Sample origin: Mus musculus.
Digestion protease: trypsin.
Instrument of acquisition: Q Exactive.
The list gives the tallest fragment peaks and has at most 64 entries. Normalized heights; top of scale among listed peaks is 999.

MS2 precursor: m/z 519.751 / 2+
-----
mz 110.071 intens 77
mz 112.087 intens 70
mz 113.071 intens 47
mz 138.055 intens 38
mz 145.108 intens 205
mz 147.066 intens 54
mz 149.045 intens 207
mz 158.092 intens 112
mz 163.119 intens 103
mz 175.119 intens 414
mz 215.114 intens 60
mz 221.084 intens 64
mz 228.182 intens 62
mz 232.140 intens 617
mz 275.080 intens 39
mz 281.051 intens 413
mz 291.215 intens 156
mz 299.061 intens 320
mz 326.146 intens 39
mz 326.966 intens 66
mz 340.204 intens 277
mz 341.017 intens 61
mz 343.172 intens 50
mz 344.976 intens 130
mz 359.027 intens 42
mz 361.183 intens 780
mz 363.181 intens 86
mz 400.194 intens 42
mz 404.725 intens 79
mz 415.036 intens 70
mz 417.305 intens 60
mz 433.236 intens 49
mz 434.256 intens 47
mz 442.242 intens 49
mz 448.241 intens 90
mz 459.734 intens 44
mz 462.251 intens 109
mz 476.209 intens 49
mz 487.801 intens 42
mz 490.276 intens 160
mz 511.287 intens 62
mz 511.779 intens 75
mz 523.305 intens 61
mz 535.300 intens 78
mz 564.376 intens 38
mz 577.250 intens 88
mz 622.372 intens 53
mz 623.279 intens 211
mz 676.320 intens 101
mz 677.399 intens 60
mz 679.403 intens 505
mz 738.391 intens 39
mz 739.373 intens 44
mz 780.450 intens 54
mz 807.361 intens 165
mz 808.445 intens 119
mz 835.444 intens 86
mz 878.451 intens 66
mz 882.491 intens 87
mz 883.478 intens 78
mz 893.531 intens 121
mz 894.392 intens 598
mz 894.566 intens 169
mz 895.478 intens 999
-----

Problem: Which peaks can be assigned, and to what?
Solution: 175.119 -> y1 | 577.250 -> y4 | 676.320 -> y5 | 807.361 -> y6 | 232.140 -> b1 | 363.181 -> b2 | 462.251 -> b3 | 158.092 -> y1-NH3 | 400.194 -> y3-NH3 | 434.256 -> a3 | 112.087 -> imm(R-NH3) | 145.108 -> cleaved tag

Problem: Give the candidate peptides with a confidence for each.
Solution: [+144.1021]-SMVC[+57.0215]NQR, very strong